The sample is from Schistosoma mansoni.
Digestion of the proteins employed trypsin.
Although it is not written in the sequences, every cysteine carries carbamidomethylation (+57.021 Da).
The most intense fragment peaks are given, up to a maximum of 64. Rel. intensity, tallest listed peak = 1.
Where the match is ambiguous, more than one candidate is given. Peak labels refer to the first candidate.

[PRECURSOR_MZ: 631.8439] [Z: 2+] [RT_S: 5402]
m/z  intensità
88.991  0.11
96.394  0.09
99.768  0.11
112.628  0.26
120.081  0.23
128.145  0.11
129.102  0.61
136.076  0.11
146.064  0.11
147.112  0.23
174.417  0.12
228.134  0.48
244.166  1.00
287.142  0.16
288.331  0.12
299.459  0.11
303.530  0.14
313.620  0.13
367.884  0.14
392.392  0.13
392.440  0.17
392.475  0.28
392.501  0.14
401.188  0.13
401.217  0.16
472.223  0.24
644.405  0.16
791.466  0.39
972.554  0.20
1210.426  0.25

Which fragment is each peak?
imm. F (120.081) | y1-H2O (129.102) | a1 (146.064) | y1 (147.112) | y2 (244.166) | b2 (287.142) | b3 (401.188) | b4 (472.223) | y7 (791.466)

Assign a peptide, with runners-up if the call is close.
(ac)-MINAFSSLLPK
ID confidence: 0.99

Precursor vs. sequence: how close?
Expected m/z 631.8443; deviation -0.6 ppm.